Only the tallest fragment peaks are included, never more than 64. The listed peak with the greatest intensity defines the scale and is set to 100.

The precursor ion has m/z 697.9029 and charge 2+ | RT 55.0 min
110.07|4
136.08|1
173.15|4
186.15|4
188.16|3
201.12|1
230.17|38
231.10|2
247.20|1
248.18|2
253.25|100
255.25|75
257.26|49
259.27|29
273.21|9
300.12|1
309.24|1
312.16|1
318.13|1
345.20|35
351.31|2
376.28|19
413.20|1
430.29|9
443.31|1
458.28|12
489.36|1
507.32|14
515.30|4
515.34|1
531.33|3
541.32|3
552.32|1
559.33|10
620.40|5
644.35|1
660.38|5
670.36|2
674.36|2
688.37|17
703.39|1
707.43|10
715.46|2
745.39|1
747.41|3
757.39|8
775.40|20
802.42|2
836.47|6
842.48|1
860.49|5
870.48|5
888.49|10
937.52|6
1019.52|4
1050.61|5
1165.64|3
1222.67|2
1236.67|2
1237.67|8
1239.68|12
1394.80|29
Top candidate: [+229.1629]-DLTESLMK[+229.1629], 99%
PTMs: a TMT 6/10/11-plex tag on the N-terminus and a TMT 6/10/11-plex tag on K8; Elemental formula: C55[13C]8H109N11[15N]2O19S; Error: +1.4 ppm; Bond coverage: 7 of 7; Order not fixed by the main ion series: none
Peak identities: [(230.17, "whole tag"), (300.12, "int(TES-H2O)"), (318.13, "int(TES)"), (345.20, "b1"), (376.28, "y1"), (430.29, "a2"), (458.28, "b2"), (507.32, "y2"), (531.33, "a3"), (541.32, "b3-H2O"), (559.33, "b3"), (620.40, "y3"), (660.38, "a4"), (670.36, "b4-H2O"), (688.37, "b4"), (707.43, "y4"), (747.41, "a5"), (757.39, "b5-H2O"), (775.40, "b5"), (836.47, "y5"), (860.49, "a6"), (870.48, "b6-H2O"), (888.49, "b6"), (937.52, "y6"), (1019.52, "b7"), (1050.61, "y7"), (1394.80, "precursor")]

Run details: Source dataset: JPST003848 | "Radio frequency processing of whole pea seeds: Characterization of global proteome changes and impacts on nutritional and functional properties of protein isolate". Sample from Lathyrus oleraceus subsp. oleraceus. Recorded for this sample: material: seed protein isolate. The sample was digested using trypsin. Instrument used: Q Exactive.